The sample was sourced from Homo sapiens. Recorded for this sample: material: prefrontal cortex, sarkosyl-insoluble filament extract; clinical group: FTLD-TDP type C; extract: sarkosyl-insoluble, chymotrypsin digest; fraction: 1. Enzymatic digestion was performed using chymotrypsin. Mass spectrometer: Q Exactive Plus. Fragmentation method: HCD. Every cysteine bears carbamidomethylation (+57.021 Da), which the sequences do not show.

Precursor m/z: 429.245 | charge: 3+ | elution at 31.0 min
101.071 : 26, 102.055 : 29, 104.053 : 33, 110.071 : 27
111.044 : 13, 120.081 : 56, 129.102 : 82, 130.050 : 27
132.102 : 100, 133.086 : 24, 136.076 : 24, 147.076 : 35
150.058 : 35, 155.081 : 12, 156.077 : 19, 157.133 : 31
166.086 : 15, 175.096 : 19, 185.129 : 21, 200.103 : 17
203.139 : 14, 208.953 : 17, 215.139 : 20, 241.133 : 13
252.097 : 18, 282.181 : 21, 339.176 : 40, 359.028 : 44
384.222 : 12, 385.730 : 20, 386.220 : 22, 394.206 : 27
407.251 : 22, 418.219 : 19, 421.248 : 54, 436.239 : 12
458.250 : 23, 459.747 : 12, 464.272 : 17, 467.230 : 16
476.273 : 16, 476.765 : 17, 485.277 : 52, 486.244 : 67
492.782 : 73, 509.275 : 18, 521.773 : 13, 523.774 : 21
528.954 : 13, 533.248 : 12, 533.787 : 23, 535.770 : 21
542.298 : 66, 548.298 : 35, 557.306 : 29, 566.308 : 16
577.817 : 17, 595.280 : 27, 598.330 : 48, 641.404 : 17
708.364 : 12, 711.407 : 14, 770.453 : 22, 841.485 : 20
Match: TRKAALEAQNAL (confident)
Formula: C54H96N18O18
Theoretical neutral mass: 1284.7150 Da
Explained intensity: 29%
Backbone bonds with an ion: 6 of 11
Neutral mass: 1284.713 Da
Stretches of unproven order: T1-L6
Labelled peaks:
101.071 : 26 <imm Q>, 102.055 : 29 <imm E>, 104.053 : 33 <none>, 110.071 : 27 <none>
111.044 : 13 <none>, 120.081 : 56 <none>, 129.102 : 82 <none>, 130.050 : 27 <none>
132.102 : 100 <y1>, 133.086 : 24 <none>, 136.076 : 24 <none>, 147.076 : 35 <none>
150.058 : 35 <none>, 155.081 : 12 <none>, 156.077 : 19 <none>, 157.133 : 31 <none>
166.086 : 15 <none>, 175.096 : 19 <none>, 185.129 : 21 <y2-H2O>, 200.103 : 17 <none>
203.139 : 14 <y2>, 208.953 : 17 <none>, 215.139 : 20 <none>, 241.133 : 13 <none>
252.097 : 18 <none>, 282.181 : 21 <none>, 339.176 : 40 <none>, 359.028 : 44 <none>
384.222 : 12 <none>, 385.730 : 20 <b7 2+>, 386.220 : 22 <none>, 394.206 : 27 <none>
407.251 : 22 <none>, 418.219 : 19 <none>, 421.248 : 54 <b8 2+>, 436.239 : 12 <none>
458.250 : 23 <none>, 459.747 : 12 <none>, 464.272 : 17 <none>, 467.230 : 16 <none>
476.273 : 16 <b9-H2O 2+>, 476.765 : 17 <b9-NH3 2+>, 485.277 : 52 <b9 2+>, 486.244 : 67 <none>
492.782 : 73 <none>, 509.275 : 18 <none>, 521.773 : 13 <none>, 523.774 : 21 <none>
528.954 : 13 <none>, 533.248 : 12 <none>, 533.787 : 23 <b10-NH3 2+>, 535.770 : 21 <none>
542.298 : 66 <b10 2+>, 548.298 : 35 <none>, 557.306 : 29 <none>, 566.308 : 16 <none>
577.817 : 17 <b11 2+>, 595.280 : 27 <none>, 598.330 : 48 <none>, 641.404 : 17 <b6>
708.364 : 12 <none>, 711.407 : 14 <none>, 770.453 : 22 <b7>, 841.485 : 20 <b8>